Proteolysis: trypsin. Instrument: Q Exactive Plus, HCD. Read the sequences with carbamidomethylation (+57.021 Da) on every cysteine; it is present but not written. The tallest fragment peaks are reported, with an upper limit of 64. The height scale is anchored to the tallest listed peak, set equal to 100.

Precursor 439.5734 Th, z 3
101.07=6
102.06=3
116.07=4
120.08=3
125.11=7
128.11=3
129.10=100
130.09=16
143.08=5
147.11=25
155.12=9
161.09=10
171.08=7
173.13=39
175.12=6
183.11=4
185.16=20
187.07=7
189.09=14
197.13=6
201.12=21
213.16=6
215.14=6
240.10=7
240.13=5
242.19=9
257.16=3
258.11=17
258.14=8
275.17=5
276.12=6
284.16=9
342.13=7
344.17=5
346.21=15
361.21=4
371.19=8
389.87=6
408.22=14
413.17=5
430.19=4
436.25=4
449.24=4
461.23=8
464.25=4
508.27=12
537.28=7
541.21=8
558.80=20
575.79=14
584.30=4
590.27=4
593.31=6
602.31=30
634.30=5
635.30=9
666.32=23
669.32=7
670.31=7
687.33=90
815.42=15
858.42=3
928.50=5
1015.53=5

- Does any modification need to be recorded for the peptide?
  No, none to report.

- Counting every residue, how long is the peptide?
  12 residues long.

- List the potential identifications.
  LSTSLKPEDAQK
Est. probability: 99%
Alternative assignments: none

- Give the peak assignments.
  101.07 [imm. Q]; 102.06 [imm. E]; 129.10 [y1-H2O]; 130.09 [y1-NH3]; 147.11 [y1]; 161.09 [internal ST-CO]; 171.08 [internal ST-H2O]; 173.13 [a2]; 183.11 [b2-H2O]; 187.07 [internal DA]; 189.09 [internal ST]; 201.12 [b2]; 242.19 [internal LK]; 257.16 [y2-H2O]; 258.11 [internal STS-H2O]; 258.14 [y2-NH3]; 275.17 [y2]; 276.12 [internal STS]; 284.16 [b3-H2O]; 342.13 [internal PED]; 344.17 [y6++]; 346.21 [y3]; 371.19 [b4-H2O]; 408.22 [y7++]; 413.17 [internal PEDA]; 461.23 [y4]; 508.27 [y9++]; 558.80 [y10++]; 590.27 [y5]; 593.31 [y11-H2O++]; 602.31 [y11++]; 669.32 [y6-H2O]; 670.31 [y6-NH3]; 687.33 [y6]; 815.42 [y7]

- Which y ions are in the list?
  y1, y2, y3, y4, y5, y6, y7, y9, y10 and y11.

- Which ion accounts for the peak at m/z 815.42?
  The peak at m/z 815.42 is the ion y7, which here means the last 7 residues (KPEDAQK), charge 1+.

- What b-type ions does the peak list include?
  b2.